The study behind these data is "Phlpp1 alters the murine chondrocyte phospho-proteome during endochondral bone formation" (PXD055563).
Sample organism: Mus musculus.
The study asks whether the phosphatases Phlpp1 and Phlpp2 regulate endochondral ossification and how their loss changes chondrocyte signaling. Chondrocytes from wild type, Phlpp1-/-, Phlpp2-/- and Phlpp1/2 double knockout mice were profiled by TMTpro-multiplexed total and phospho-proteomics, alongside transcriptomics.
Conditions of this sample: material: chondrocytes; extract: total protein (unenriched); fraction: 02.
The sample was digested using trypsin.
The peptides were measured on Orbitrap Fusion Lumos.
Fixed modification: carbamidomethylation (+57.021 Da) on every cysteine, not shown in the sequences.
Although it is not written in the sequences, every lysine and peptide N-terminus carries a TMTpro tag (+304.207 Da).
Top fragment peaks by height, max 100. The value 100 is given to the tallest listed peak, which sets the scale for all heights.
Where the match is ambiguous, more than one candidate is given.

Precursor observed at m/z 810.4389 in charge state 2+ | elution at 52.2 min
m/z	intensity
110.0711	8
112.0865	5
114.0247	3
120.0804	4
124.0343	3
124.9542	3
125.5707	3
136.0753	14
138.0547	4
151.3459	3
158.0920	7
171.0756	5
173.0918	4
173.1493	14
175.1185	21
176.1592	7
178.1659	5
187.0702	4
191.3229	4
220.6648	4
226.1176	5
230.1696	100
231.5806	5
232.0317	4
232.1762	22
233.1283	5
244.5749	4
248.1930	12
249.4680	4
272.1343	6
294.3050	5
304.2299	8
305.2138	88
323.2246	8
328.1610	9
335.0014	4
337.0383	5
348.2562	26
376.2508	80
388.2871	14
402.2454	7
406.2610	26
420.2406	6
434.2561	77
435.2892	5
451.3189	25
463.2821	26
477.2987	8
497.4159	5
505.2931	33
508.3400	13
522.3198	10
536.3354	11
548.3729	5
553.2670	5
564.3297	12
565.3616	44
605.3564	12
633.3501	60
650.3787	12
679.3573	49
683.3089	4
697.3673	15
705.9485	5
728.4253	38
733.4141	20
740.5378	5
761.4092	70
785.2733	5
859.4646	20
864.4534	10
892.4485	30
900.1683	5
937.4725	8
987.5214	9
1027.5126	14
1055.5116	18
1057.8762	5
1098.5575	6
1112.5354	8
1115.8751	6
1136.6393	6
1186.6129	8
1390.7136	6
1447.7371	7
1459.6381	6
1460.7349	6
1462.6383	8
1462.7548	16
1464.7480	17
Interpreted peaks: 451.3189 = y1 +K | 508.3400 = y2 +G | 565.3616 = y3 +G | 728.4253 = y4 +Y | 859.4646 = y5 +M | 987.5214 = y6 +Q | 1186.6129 = y8 +AQ | 434.2561 = b1 +E | 505.2931 = b2 +A | 633.3501 = b3 +Q | 761.4092 = b4 +Q | 892.4485 = b5 +M | 1055.5116 = b6 +Y | 1112.5354 = b7 +G | 1098.5575 = y7-NH3 | 406.2610 = a1 | 477.2987 = a2 | 605.3564 = a3 | 733.4141 = a4 | 864.4534 = a5 | 1027.5126 = a6 | 328.1610 = int AQQ | 136.0753 = imm(Y) | 305.2138 = whole tag
First choice: EAQQMYGGK, probability 0.99
Molecular formula: C58[13C]14H116N14[15N]4O21S
Theoretical neutral mass: 1618.8634 Da
Backbone bonds with an ion: 8 of 8
Source protein: Prostaglandin E synthase 2 (Ptges2, Q8BWM0)
Position in protein: 216-224
Protein's organism: Mus musculus
Measured neutral mass: 1618.863 Da